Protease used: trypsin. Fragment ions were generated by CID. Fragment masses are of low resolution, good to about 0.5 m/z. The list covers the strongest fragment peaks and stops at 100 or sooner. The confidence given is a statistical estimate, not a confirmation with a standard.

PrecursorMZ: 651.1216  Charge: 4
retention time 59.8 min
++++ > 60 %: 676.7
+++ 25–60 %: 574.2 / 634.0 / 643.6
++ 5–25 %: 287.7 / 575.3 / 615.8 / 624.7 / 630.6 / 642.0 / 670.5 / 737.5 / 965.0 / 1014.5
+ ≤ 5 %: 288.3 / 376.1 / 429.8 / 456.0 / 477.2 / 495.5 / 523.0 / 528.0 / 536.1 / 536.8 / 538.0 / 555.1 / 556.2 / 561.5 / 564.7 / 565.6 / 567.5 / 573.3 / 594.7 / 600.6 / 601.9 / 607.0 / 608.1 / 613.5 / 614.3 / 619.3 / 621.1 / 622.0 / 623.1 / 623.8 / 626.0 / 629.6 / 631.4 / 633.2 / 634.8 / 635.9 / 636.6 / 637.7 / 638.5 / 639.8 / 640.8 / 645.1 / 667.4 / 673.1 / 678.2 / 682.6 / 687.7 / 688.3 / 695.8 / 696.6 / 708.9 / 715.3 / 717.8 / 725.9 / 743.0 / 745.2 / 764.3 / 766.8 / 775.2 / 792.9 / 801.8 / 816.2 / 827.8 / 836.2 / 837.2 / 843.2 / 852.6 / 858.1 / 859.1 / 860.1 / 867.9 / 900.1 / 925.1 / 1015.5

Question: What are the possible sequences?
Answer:
1) [TMT6plex]-ETPQPPRLPEVPTQEVPTK[TMT6plex] 99%

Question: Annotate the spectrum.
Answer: 287.7 y3 2+, 376.1 y1, 477.2 y2, 574.2 y3, 575.3 y3 iso1, 667.4 b4-H2O, 737.5 b11 2+, 965.0 b15 2+

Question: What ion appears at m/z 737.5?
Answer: At m/z 737.5 the ion is b11 2+, which denotes the first 11 residues (ETPQPPRLPEV), charge 2+.

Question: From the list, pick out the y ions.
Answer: y1, y2 and y3.